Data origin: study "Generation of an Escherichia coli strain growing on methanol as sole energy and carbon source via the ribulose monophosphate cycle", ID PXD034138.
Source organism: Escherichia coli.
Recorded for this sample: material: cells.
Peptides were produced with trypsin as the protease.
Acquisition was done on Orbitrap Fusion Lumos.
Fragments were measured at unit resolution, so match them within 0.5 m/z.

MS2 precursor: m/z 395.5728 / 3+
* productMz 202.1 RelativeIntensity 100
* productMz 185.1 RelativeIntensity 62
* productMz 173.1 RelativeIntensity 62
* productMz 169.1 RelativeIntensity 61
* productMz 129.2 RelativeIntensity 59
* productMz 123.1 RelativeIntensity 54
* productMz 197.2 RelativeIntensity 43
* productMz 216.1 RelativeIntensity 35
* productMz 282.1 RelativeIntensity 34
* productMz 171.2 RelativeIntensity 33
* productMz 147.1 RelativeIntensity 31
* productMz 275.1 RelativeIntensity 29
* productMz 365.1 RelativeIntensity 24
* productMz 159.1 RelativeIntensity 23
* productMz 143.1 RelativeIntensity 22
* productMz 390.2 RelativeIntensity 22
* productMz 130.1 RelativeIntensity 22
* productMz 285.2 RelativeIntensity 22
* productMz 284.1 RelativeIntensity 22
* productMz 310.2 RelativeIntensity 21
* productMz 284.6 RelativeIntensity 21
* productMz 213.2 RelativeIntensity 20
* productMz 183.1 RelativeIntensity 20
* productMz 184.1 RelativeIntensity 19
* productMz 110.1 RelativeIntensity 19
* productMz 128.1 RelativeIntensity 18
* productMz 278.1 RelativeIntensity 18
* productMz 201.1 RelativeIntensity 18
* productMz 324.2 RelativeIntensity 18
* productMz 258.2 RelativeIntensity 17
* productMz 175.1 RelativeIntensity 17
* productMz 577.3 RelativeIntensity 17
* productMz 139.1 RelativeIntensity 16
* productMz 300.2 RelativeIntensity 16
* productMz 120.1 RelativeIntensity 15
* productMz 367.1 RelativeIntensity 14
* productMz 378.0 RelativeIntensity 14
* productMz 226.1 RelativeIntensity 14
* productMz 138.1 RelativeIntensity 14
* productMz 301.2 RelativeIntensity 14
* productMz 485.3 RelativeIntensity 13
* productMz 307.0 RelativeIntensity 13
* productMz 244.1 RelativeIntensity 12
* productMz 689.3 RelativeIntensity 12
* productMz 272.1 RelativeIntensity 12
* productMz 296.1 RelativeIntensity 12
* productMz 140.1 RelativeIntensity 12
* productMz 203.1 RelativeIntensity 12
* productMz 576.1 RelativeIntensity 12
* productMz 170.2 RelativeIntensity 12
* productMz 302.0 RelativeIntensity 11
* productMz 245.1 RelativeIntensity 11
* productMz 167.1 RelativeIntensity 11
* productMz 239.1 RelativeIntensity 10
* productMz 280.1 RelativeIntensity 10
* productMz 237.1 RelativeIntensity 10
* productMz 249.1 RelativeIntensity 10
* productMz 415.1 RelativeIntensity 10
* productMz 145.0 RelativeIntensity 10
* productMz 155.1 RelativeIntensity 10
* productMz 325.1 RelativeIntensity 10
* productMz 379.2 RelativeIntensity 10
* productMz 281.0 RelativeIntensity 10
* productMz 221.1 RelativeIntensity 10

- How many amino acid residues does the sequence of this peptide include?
  Length: 10 residues.

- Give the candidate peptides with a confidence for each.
  1) VTVPVLWDKK | 0.99

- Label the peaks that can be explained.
  147.1  y1
159.1  immonium W
173.1  a2
183.1  b2-H2O
201.1  b2
272.1  a3
275.1  y2
282.1  b3-H2O
300.2  b3
390.2  y3
689.3  y5

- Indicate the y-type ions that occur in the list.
  y1, y2, y3 and y5.